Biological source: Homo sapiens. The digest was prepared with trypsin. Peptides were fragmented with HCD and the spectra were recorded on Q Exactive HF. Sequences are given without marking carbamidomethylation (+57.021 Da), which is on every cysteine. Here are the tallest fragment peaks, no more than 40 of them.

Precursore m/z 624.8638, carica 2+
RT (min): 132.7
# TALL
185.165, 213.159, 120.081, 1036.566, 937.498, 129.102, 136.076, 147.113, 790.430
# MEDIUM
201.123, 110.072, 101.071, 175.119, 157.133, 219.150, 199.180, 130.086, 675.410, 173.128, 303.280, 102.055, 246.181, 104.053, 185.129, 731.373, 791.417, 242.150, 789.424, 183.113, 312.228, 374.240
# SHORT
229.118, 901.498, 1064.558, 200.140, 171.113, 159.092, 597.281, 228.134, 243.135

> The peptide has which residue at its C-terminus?
Lysine, K.

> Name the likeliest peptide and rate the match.
LVVFDTSLQVK (99%)

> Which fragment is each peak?
a2 185.165 | b2 213.159 | imm(F) 120.081 | y9 1036.566 | y8 937.498 | y1-H2O 129.102 | y1 147.113 | y7 790.430 | int. SL 201.123 | imm(Q) 101.071 | y1-NH3 130.086 | int. SL-CO 173.128 | y2 246.181 | int. LQ 242.150 | int. SL-H2O 183.113 | b3 312.228 | y3 374.240 | int. QV-CO 200.140 | int. QV 228.134

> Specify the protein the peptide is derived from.
5'-AMP-activated protein kinase subunit gamma-1 (PRKAG1, P54619), residues 48 to 58.

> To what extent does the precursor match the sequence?
The calculated value is m/z 624.8635, and the resulting error is +0.4 ppm.

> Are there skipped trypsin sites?
No missed cleavages.

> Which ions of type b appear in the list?
b2 and b3.